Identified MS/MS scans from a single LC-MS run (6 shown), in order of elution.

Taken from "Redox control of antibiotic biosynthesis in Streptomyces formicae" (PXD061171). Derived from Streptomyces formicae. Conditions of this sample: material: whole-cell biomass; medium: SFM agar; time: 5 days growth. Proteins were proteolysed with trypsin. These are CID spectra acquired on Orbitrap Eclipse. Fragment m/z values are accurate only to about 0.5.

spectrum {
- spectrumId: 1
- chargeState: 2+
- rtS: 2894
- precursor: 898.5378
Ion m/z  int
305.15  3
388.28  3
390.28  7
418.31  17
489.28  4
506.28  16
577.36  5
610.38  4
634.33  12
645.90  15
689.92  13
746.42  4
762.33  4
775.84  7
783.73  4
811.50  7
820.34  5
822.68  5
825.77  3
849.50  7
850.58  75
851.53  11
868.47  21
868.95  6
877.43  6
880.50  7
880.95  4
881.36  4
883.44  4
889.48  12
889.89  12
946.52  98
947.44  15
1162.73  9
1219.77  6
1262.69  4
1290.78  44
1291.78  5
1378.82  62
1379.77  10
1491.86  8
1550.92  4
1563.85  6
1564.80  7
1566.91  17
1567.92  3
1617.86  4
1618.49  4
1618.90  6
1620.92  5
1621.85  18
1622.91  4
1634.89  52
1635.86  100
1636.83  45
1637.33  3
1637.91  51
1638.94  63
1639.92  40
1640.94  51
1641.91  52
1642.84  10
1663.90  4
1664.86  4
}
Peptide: [+304.2071]-IK[+304.2071]PSQGAPYAR
Confidence: near certain
Could also be: none
Fragment matches:
506.28,y4
577.36,y5
634.33,y6
762.33,y7
849.50,y8
946.52,y9
1378.82,y10
689.92,y10 2+
418.31,b1
850.58,b2
1162.73,b5
1219.77,b6
610.38,b6 2+
1290.78,b7
645.90,b7 2+
1550.92,b9
1621.85,b10
811.50,b10 2+
489.28,y4-NH3
390.28,a1
822.68,a2
889.48,precursor-H2O 2+
851.53,b2 iso1
947.44,y9 iso1
1291.78,b7 iso1
1379.77,y10 iso1
1622.91,b10 iso1

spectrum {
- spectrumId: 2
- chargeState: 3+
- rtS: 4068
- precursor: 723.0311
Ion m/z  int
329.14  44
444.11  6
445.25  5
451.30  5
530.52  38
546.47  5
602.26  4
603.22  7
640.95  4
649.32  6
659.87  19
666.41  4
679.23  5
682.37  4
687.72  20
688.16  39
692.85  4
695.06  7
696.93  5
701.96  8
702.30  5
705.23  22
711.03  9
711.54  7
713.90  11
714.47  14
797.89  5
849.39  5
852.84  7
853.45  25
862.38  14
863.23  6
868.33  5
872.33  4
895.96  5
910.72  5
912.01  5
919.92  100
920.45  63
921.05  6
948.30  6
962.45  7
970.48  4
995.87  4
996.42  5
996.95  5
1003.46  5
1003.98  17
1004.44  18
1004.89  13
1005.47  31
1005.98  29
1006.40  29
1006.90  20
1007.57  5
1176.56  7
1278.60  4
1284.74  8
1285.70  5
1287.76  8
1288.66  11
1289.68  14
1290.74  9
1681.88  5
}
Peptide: [+304.2071]-GREIEC[+57.0215]GVLEFEDGPR
Confidence: near certain
Could also be: none
Fragment matches:
329.14,y3
444.11,y4
849.39,y7
962.45,y8
1278.60,y11
659.87,b9 2+
797.89,b11 2+
862.38,b12 2+
919.92,b13 2+
996.95,b15 2+
702.30,y6-H2O
853.45,b12-H2O 2+

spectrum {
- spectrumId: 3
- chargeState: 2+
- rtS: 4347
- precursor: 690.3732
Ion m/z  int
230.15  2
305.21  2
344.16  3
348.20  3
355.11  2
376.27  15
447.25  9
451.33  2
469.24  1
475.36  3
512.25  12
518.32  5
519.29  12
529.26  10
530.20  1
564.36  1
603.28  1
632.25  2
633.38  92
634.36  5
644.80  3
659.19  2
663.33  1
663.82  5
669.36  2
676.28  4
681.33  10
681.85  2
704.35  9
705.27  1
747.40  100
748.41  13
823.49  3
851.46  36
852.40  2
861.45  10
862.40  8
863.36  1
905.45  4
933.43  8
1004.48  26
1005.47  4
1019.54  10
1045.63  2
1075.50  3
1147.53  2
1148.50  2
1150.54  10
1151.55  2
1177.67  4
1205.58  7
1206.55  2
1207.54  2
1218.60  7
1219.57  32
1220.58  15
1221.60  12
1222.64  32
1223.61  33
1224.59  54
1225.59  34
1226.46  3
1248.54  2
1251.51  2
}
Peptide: [+304.2071]-AAADAFPAWR
Confidence: near certain
Could also be: none
Fragment matches:
529.26,y4
747.40,y6
933.43,y8
1004.48,y9
376.27,b1
447.25,b2
518.32,b3
633.38,b4
704.35,b5
851.46,b6
1019.54,b8
1205.58,b9
344.16,y2-NH3
512.25,y4-NH3
348.20,a1
823.49,a6
1177.67,a9
681.33,precursor-H2O 2+
530.20,y4 iso1
634.36,b4 iso1
705.27,b5 iso1
748.41,y6 iso1
852.40,b6 iso1
1005.47,y9 iso1
1206.55,b9 iso1

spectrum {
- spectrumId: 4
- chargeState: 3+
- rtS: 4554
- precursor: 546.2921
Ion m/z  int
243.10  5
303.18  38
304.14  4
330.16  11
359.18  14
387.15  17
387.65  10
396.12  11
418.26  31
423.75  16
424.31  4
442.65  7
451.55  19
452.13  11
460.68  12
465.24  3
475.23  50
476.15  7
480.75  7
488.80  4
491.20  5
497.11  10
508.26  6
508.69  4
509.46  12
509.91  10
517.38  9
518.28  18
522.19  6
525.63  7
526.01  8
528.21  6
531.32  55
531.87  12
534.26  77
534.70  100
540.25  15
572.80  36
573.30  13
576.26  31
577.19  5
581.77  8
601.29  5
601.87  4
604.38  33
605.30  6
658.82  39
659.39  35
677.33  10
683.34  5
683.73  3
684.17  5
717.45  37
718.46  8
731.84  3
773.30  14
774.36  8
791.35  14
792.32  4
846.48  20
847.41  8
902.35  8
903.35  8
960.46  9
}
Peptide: [+304.2071]-WLLENTTGDQR
Confidence: near certain
Could also be: none
Fragment matches:
303.18,y2
418.26,y3
475.23,y4
576.26,y5
677.33,y6
791.35,y7
396.12,y7 2+
460.68,y8 2+
517.38,y9 2+
491.20,b1
604.38,b2
717.45,b3
359.18,b3 2+
846.48,b4
423.75,b4 2+
960.46,b5
480.75,b5 2+
531.32,b6 2+
581.77,b7 2+
731.84,b10 2+
330.16,y6-H2O 2+
773.30,y7-H2O
387.15,y7-H2O 2+
902.35,y8-H2O
903.35,y8-NH3
508.26,y9-H2O 2+
572.80,b7-H2O 2+
601.29,b8-H2O 2+
658.82,b9-H2O 2+
540.25,precursor-H2O 3+
476.15,y4 iso1
577.19,y5 iso1
605.30,b2 iso1
718.46,b3 iso1
792.32,y7 iso1
847.41,b4 iso1

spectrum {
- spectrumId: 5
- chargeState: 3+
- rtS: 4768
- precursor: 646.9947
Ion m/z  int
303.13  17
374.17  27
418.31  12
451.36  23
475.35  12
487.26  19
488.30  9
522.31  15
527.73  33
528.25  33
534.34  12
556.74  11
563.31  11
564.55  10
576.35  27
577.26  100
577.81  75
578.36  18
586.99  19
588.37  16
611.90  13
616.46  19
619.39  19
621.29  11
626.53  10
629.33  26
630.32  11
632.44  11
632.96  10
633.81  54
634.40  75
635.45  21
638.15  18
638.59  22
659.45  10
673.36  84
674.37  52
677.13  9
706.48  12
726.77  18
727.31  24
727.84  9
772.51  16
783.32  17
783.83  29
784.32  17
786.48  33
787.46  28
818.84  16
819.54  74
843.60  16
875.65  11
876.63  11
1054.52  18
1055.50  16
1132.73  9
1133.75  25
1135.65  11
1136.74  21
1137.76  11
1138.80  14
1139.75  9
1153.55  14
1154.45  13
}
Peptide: [+304.2071]-DFEDQDVLGELAQR
Confidence: very likely
Could also be: none
Fragment matches:
303.13,y2
374.17,y3
487.26,y4
616.46,y5
673.36,y6
786.48,y7
1054.52,b6
527.73,b6 2+
1153.55,b7
577.26,b7 2+
633.81,b8 2+
727.31,b10 2+
818.84,b12 2+
783.32,b11 2+ or a4

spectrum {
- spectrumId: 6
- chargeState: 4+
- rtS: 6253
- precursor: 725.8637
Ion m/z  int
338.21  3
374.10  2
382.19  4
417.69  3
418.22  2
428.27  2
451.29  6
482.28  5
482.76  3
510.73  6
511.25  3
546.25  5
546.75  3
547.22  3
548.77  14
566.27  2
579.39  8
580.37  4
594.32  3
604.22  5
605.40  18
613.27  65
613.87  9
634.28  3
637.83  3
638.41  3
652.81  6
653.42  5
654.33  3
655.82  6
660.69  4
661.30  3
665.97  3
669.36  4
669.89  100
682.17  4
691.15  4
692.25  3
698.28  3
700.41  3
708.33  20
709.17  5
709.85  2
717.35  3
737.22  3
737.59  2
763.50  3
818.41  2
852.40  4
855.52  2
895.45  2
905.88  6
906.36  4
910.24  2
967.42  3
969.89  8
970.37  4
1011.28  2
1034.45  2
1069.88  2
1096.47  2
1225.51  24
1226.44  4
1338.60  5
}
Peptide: [+304.2071]-AGC[+57.0215]VAAEGAPAEVFEEELLSEVYR
Confidence: very likely
Could also be: none
Fragment matches:
338.21,y2
566.27,y4
653.42,y5
763.50,b5
1225.51,y22-H2O 2+